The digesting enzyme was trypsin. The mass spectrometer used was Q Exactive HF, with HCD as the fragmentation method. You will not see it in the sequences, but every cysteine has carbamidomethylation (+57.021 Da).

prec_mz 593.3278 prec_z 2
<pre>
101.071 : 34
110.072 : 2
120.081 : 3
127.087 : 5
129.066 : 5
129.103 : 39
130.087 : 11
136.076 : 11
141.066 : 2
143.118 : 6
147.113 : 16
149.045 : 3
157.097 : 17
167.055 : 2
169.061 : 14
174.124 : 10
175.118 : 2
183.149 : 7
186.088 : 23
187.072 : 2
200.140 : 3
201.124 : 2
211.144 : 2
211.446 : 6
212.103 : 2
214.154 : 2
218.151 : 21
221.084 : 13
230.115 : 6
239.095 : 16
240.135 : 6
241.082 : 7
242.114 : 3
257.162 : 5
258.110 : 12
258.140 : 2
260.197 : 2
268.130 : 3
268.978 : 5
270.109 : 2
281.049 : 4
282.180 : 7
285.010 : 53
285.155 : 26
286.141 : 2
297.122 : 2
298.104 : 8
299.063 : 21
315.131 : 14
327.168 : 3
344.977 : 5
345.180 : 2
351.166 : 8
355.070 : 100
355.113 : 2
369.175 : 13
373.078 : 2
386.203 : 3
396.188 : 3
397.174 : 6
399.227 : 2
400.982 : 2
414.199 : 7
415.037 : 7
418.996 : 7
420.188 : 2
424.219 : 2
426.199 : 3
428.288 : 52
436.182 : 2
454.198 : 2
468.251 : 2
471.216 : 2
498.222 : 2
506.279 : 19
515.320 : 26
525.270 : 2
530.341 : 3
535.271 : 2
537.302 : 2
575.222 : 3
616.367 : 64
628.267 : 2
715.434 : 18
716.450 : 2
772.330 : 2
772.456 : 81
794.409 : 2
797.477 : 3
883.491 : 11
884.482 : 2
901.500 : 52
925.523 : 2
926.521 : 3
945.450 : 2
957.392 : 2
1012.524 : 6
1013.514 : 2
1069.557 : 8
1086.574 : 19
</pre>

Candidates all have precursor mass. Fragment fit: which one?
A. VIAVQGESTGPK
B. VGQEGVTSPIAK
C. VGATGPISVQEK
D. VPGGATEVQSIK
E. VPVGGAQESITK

(B)

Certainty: 0.99
Fragment matches: 101.07 -> imm Q, 129.10 -> a2, 130.09 -> y1-NH3, 147.11 -> y1, 157.10 -> b2, 169.06 -> internal-EG-H2O, 183.15 -> internal-PI-CO, 186.09 -> internal-GQ, 187.07 -> internal-EG, 200.14 -> y2-H2O, 201.12 -> y2-NH3, 211.14 -> internal-PI, 218.15 -> y2, 230.12 -> internal-QE-CO, 257.16 -> a3, 258.11 -> internal-QE, 268.13 -> b3-NH3, 282.18 -> internal-PIA, 285.16 -> b3, 286.14 -> internal-EGV, 297.12 -> internal-GQE-H2O, 315.13 -> internal-GQE, 345.18 -> internal-GVTS, 386.20 -> a4, 396.19 -> b4-H2O, 397.17 -> b4-NH3, 399.23 -> internal-TSPI, 414.20 -> b4, 428.29 -> y4, 454.20 -> b5-NH3, 471.22 -> b5, 506.28 -> y10-H2O^2, 515.32 -> y5, 616.37 -> y6, 715.43 -> y7, 772.46 -> y8, 883.49 -> y9-H2O, 884.48 -> y9-NH3, 901.50 -> y9, 1012.52 -> y10-NH3, 1069.56 -> y11-NH3, 1086.57 -> y11